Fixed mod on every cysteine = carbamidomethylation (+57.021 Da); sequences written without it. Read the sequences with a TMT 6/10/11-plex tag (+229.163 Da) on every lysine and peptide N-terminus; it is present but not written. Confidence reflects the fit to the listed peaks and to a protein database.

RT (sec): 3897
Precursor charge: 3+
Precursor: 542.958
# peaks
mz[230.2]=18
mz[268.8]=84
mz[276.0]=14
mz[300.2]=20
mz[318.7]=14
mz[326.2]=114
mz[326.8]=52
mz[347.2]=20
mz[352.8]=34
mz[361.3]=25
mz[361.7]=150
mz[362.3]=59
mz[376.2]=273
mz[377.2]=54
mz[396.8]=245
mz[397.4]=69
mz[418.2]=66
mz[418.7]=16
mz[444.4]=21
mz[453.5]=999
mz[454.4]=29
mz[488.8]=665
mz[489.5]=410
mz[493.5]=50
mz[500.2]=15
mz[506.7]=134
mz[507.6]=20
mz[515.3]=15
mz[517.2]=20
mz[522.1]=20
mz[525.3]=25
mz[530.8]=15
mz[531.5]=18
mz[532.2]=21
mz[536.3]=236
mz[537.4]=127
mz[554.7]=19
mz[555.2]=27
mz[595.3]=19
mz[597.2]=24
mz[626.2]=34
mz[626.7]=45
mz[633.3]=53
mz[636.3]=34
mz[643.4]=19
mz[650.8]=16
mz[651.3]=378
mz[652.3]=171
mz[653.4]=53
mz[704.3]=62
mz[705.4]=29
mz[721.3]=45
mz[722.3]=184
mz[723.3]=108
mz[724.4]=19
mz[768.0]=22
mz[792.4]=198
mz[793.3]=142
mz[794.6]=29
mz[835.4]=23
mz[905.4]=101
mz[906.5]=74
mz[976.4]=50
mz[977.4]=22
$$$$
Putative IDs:
* SFQEALADCK	99%
Modifications: only the fixed ones | Molecular formula: C65[13C]8H117N15[15N]2O22S | Calculated monoisotopic mass: 1625.8489 Da | Backbone bonds with an ion: 6 of 9 | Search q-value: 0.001 | Residues the ladder does not order: S1-E4
Ion assignments: 376.2 -> y(1) | 536.3 -> y(2) | 268.8 -> y(2) 2+ | 651.3 -> y(3) | 326.2 -> y(3) 2+ | 722.3 -> y(4) | 361.7 -> y(4) 2+ | 835.4 -> y(5) | 418.2 -> y(5) 2+ | 721.3 -> b(4) | 792.4 -> b(5) | 396.8 -> b(5) 2+ | 905.4 -> b(6) | 976.4 -> b(7) | 488.8 -> b(7) 2+ | 633.3 -> y(3)-H2O | 453.5 -> b(6) 2+ or y(6) 2+ | 377.2 -> y(1) isotope | 652.3 -> y(3) isotope | 723.3 -> y(4) isotope | 977.4 -> b(7) isotope

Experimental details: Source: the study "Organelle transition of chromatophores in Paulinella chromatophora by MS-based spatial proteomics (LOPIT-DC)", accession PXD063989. Sample source (organism): Paulinella chromatophora. Sample details: material: cells; channels: 10 differential centrifugation fractions plus whole cell lysate. Proteolysis: trypsin. Spectra were acquired by CID fragmentation; the instrument was Orbitrap Fusion Lumos. Fragments were measured at unit resolution, so match them within 0.5 m/z.